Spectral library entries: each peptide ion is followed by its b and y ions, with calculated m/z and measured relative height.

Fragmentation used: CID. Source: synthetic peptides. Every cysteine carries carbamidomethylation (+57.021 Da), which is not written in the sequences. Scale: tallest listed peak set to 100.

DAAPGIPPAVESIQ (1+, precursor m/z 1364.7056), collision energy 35
1249.679 : 1 = y13 | 1218.636 : 25 = b13 | 1178.642 : 11 = y12 | 1107.604 : 77 = y11 | 1105.552 : 3 = b12 | 1018.520 : 4 = b11 |
1010.552 : 1 = y10 | 953.530 : 2 = y9 | 889.478 : 4 = b10 | 840.446 : 100 = y8 | 790.409 : 1 = b9 | 743.393 : 1 = y7 |
719.372 : 1 = b8 | 646.341 : 1 = y6 | 622.320 : 1 = b7 | 575.304 : 1 = y5 | 525.267 : 1 = b6 | 476.235 : 1 = y4 |
412.183 : 1 = b5

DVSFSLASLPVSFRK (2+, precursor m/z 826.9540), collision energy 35
1537.874 : 1 = y14 | 1506.795 : 4 = b14 | 1438.805 : 1 = y13 | 1351.773 : 2 = y12 | 1350.694 : 1 = b13 | 1204.705 : 14 = y11 |
1203.626 : 1 = b12 | 1117.673 : 15 = y10 | 1116.594 : 5 = b11 | 1017.525 : 3 = b10 | 1004.589 : 37 = y9 | 933.552 : 52 = y8 |
920.472 : 9 = b9 | 846.520 : 27 = y7 | 807.388 : 17 = b8 | 769.440 : 65 = y14^2+ | 753.901 : 11 = b14^2+ | 733.436 : 100 = y6 |
720.356 : 29 = b7 | 719.906 : 20 = y13^2+ | 676.390 : 13 = y12^2+ | 649.319 : 5 = b6 | 636.383 : 3 = y5 | 602.856 : 2 = y11^2+ |
559.340 : 6 = y10^2+ | 537.314 : 21 = y4 | 536.235 : 5 = b5 | 467.279 : 3 = y8^2+ | 450.282 : 4 = y3 | 449.203 : 4 = b4 |
303.214 : 3 = y2 | 302.135 : 4 = b3

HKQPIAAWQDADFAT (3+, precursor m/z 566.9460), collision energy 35
1361.660 : 1 = b12 | 1305.611 : 1 = y12 | 1208.558 : 1 = y11 | 1095.474 : 1 = y10 | 1060.569 : 1 = b9 | 1024.437 : 1 = y9 |
953.400 : 1 = y8 | 932.510 : 2 = b8 | 790.386 : 100 = b14^2+ | 781.386 : 4 = y14^2+ | 767.321 : 1 = y7 | 754.868 : 40 = b13^2+ |
746.431 : 6 = b7 | 681.333 : 15 = b12^2+ | 675.394 : 3 = b6 | 639.262 : 1 = y6 | 623.820 : 2 = b11^2+ | 604.357 : 2 = b5 |
588.301 : 5 = b10^2+ | 530.788 : 15 = b9^2+ | 524.235 : 1 = y5 | 491.272 : 1 = b4 | 466.759 : 18 = b8^2+ | 453.198 : 9 = y4 |
394.220 : 1 = b3 | 373.719 : 7 = b7^2+ | 338.200 : 4 = b6^2+ | 338.171 : 4 = y3 | 302.682 : 4 = b5^2+ | 266.161 : 1 = b2 |
246.140 : 1 = b4^2+ | 191.103 : 1 = y2

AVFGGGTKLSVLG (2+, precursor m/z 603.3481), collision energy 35
1134.652 : 1 = y12 | 1035.583 : 13 = y11 | 1017.573 : 100 = b11 | 918.504 : 8 = b10 | 888.515 : 25 = y10 | 831.493 : 27 = y9 |
831.472 : 27 = b9 | 774.472 : 11 = y8 | 718.388 : 12 = b8 | 717.451 : 7 = y7 | 616.403 : 10 = y6 | 590.293 : 8 = b7 |
567.830 : 4 = y12^2+ | 565.832 : 92 = b12^2+ | 518.295 : 96 = y11^2+ | 509.290 : 51 = b11^2+ | 489.246 : 7 = b6 | 488.308 : 12 = y5 |
459.756 : 2 = b10^2+ | 432.224 : 4 = b5 | 416.250 : 1 = y9^2+ | 416.240 : 1 = b9^2+ | 375.224 : 7 = y4 | 375.203 : 7 = b4 |
359.229 : 1 = y7^2+ | 318.181 : 7 = b3 | 288.192 : 2 = y3 | 189.123 : 17 = y2 | 171.113 : 1 = b2

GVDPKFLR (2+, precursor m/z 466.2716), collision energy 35
775.446 : 6 = y6 | 757.424 : 1 = b7 | 660.419 : 24 = y5 | 644.340 : 1 = b6 | 563.366 : 4 = y4 | 497.272 : 1 = b5 |
437.761 : 1 = y7^2+ | 435.271 : 12 = y3 | 388.227 : 9 = y6^2+ | 379.216 : 1 = b7^2+ | 369.177 : 1 = b4 | 330.713 : 100 = y5^2+ |
322.674 : 1 = b6^2+ | 288.203 : 1 = y2 | 282.187 : 1 = y4^2+ | 272.124 : 5 = b3 | 175.119 : 1 = y1 | 157.097 : 3 = b2

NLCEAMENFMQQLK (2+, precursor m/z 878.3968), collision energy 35
1609.681 : 59 = b13 | 1528.659 : 19 = y12 | 1496.597 : 25 = b12 | 1368.629 : 68 = y11 | 1368.538 : 68 = b11 | 1240.479 : 55 = b10 |
1239.586 : 64 = y10 | 1168.549 : 91 = y9 | 1109.439 : 37 = b9 | 1037.508 : 100 = y8 | 962.371 : 13 = b8 | 908.466 : 93 = y7 |
848.328 : 41 = b7 | 821.375 : 10 = y13^2+ | 794.423 : 40 = y6 | 764.833 : 90 = y12^2+ | 719.285 : 26 = b6 | 647.354 : 64 = y5 |
620.297 : 1 = y10^2+ | 588.245 : 27 = b5 | 584.778 : 1 = y9^2+ | 519.258 : 2 = y8^2+ | 517.208 : 17 = b4 | 516.314 : 45 = y4 |
388.255 : 38 = y3 | 388.165 : 38 = b3 | 260.197 : 6 = y2

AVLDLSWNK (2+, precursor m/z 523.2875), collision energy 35
974.531 : 1 = y8 | 899.462 : 14 = b8 | 875.462 : 100 = y7 | 785.419 : 22 = b7 | 762.378 : 40 = y6 | 647.351 : 26 = y5 |
599.340 : 30 = b6 | 534.267 : 31 = y4 | 512.308 : 40 = b5 | 487.769 : 23 = y8^2+ | 447.235 : 33 = y3 | 438.235 : 51 = y7^2+ |
399.224 : 18 = b4 | 324.179 : 3 = y5^2+ | 284.197 : 12 = b3 | 261.156 : 19 = y2 | 171.113 : 24 = b2 | 147.113 : 1 = y1

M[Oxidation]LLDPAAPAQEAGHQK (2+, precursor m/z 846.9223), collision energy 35
1546.732 : 2 = b15 | 1545.802 : 2 = y15 | 1432.718 : 2 = y14 | 1418.673 : 4 = b14 | 1319.634 : 19 = y13 | 1281.614 : 5 = b13 |
1224.593 : 2 = b12 | 1204.607 : 100 = y12 | 1153.556 : 4 = b11 | 1107.554 : 5 = y11 | 1036.517 : 19 = y10 | 1024.513 : 7 = b10 |
965.480 : 67 = y9 | 896.455 : 3 = b9 | 868.427 : 1 = y8 | 825.417 : 6 = b8 | 797.390 : 12 = y7 | 773.870 : 12 = b15^2+ |
773.405 : 12 = y15^2+ | 728.365 : 32 = b7 | 709.840 : 3 = b14^2+ | 669.331 : 8 = y6 | 660.321 : 12 = y13^2+ | 657.328 : 15 = b6 |
602.807 : 11 = y12^2+ | 586.291 : 3 = b5 | 554.281 : 2 = y11^2+ | 540.289 : 11 = y5 | 489.238 : 33 = b4 | 483.244 : 2 = y9^2+ |
469.252 : 2 = y4 | 434.717 : 1 = y8^2+ | 412.230 : 4 = y3 | 374.211 : 11 = b3 | 275.171 : 1 = y2 | 261.127 : 7 = b2

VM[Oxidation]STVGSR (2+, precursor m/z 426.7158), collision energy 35
753.356 : 2 = y7 | 678.313 : 3 = b7 | 606.321 : 48 = y6 | 591.281 : 5 = b6 | 534.259 : 5 = b5 | 519.289 : 9 = y5 |
435.191 : 3 = b4 | 418.241 : 100 = y4 | 377.182 : 14 = y7^2+ | 334.143 : 9 = b3 | 319.172 : 13 = y3 | 303.664 : 3 = y6^2+ |
262.151 : 2 = y2 | 260.148 : 2 = y5^2+ | 247.111 : 13 = b2 | 175.119 : 8 = y1

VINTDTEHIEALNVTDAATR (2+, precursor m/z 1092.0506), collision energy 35
1970.941 : 1 = y18 | 1907.935 : 2 = b18 | 1856.898 : 1 = y17 | 1836.897 : 3 = b17 | 1765.860 : 20 = b16 | 1755.851 : 3 = y16 |
1650.833 : 3 = b15 | 1640.824 : 13 = y15 | 1549.786 : 16 = b14 | 1539.776 : 12 = y14 | 1450.717 : 11 = b13 | 1410.734 : 49 = y13 |
1336.674 : 24 = b12 | 1273.675 : 47 = y12 | 1223.590 : 25 = b11 | 1160.591 : 100 = y11 | 1152.553 : 30 = b10 | 1042.516 : 4 = y19^2+ |
1031.548 : 54 = y10 | 1023.511 : 54 = b9 | 1004.995 : 1 = b19^2+ | 985.974 : 29 = y18^2+ | 960.511 : 35 = y9 | 954.471 : 1 = b18^2+ |
928.953 : 8 = y17^2+ | 918.952 : 1 = b17^2+ | 910.427 : 46 = b8 | 883.434 : 7 = b16^2+ | 878.429 : 4 = y16^2+ | 847.427 : 50 = y8 |
820.916 : 12 = y15^2+ | 775.396 : 1 = b14^2+ | 773.368 : 6 = b7 | 770.392 : 2 = y14^2+ | 733.384 : 16 = y7 | 705.870 : 6 = y13^2+ |
644.325 : 3 = b6 | 637.341 : 1 = y12^2+ | 634.315 : 24 = y6 | 612.299 : 1 = b11^2+ | 543.277 : 5 = b5 | 533.268 : 8 = y5 |
516.278 : 1 = y10^2+ | 428.250 : 1 = b4 | 418.241 : 32 = y4 | 347.204 : 2 = y3 | 327.203 : 1 = b3

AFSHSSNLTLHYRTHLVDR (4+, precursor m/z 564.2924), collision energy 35
1637.887 : 1 = y13 | 1059.569 : 1 = y8 | 1058.526 : 3 = b10 | 1040.522 : 5 = b18^2+ | 945.442 : 5 = b9 | 933.474 : 2 = b16^2+ |
906.479 : 18 = y15^2+ | 896.506 : 2 = y7 | 862.963 : 9 = y14^2+ | 844.395 : 9 = b8 | 819.447 : 9 = y13^2+ | 808.402 : 2 = b14^2+ |
762.426 : 7 = y12^2+ | 757.879 : 5 = b13^2+ | 740.405 : 5 = y6 | 731.311 : 15 = b7 | 728.375 : 9 = y18^3+ | 705.884 : 45 = y11^2+ |
694.017 : 25 = b18^3+ | 679.828 : 88 = b12^2+ | 679.352 : 88 = y17^3+ | 655.674 : 55 = b17^3+ | 655.360 : 55 = y10^2+ | 650.342 : 42 = y16^3+ |
639.357 : 10 = y5 | 622.652 : 6 = b16^3+ | 604.655 : 44 = y15^3+ | 598.818 : 68 = y9^2+ | 598.296 : 15 = b11^2+ | 584.957 : 7 = b15^3+ |
575.645 : 7 = y14^3+ | 546.634 : 100 = y13^3+ | 539.271 : 12 = b14^3+ | 530.288 : 23 = y8^2+ | 530.236 : 23 = b5 | 505.588 : 89 = b13^3+ |
502.298 : 19 = y4 | 473.225 : 15 = b9^2+ | 470.925 : 17 = y11^3+ | 453.554 : 5 = b12^3+ | 448.757 : 7 = y7^2+ | 443.204 : 9 = b4 |
437.242 : 11 = y10^3+ | 422.701 : 4 = b8^2+ | 399.548 : 36 = y9^3+ | 399.200 : 36 = b11^3+ | 389.214 : 10 = y3 | 370.706 : 3 = y6^2+ |
366.159 : 2 = b7^2+ | 320.182 : 3 = y5^2+ | 309.138 : 2 = b6^2+ | 306.145 : 4 = b3 | 290.146 : 2 = y2 | 251.653 : 4 = y4^2+ |
247.473 : 1 = y6^3+ | 222.106 : 1 = b4^2+ | 219.113 : 7 = b2 | 195.111 : 3 = y3^2+ | 175.119 : 6 = y1